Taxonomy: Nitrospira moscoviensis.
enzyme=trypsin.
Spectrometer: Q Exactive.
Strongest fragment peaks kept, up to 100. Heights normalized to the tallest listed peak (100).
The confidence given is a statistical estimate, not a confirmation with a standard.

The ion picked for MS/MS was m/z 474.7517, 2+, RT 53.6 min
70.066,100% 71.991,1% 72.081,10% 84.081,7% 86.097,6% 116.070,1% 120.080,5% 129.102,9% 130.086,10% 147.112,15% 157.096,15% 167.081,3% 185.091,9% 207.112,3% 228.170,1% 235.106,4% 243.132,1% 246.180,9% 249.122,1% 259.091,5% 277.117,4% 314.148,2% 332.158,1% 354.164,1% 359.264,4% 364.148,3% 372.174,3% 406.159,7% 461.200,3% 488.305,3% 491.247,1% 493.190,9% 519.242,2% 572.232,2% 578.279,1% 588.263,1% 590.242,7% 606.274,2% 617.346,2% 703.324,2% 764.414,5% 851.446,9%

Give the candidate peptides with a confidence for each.
PSFEEIVK
Match probability: 99%
Other contenders: n/a

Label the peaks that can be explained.
70.07: imm. P | 72.08: imm. V | 84.08: imm. K-NH3 | 86.10: imm. L/I | 120.08: imm. F | 129.10: y1-H2O | 130.09: y1-NH3 | 147.11: y1 | 157.10: a2 | 167.08: b2-H2O | 185.09: b2 | 207.11: internal SF-CO | 228.17: y2-H2O | 235.11: internal SF | 243.13: internal EI | 246.18: y2 | 249.12: internal FE-CO | 259.09: internal EE | 277.12: internal FE | 314.15: b3-H2O | 332.16: b3 | 354.16: internal EEI-H2O | 359.26: y3 | 364.15: internal SFE | 372.17: internal EEI | 406.16: internal FEE | 461.20: b4 | 488.31: y4 | 493.19: internal SFEE | 519.24: internal FEEI | 572.23: b5-H2O | 590.24: b5 | 617.35: y5 | 703.32: b6 | 764.41: y6 | 851.45: y7

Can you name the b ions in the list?
b2, b3, b4, b5 and b6.

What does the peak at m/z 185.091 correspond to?
For m/z 185.091, the assignment is b2: the first 2 residues (PS), charge 1+.

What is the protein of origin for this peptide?
Putative dihem cytochrome c (NITMOv2_3642, A0A0K2GGR8), residues 288 to 295.

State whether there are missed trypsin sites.
No missed sites.